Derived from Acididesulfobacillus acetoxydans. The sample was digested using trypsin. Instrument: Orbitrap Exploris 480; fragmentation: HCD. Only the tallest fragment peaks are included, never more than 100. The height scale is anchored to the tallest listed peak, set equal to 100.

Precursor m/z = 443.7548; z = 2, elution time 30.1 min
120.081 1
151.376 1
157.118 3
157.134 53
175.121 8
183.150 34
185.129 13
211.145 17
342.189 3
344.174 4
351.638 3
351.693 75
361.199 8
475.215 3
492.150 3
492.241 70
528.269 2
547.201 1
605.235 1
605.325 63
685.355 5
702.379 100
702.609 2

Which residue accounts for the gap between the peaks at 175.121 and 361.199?
Peak-to-peak difference 186.078; matches tryptophan (W), residue mass 186.079.

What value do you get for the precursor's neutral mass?
885.495 Da, the result of (m/z minus 1.00728) times 2.

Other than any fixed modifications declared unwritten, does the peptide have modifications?
None to report.

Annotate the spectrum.
175.121: y1+ +R
361.199: y2+ +W
492.241: y3+ +M
605.325: y4+ +L
702.379: y5+ +P
351.693: y5++
185.129: b2+ +AL
344.174: y2-NH3+
475.215: y3-NH3+
685.355: y5-NH3+
157.134: a2+
183.150: internal LP-CO
211.145: internal LP
342.189: internal PLM
528.269: internal PLMW

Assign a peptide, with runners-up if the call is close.
ALPLMWR (very high)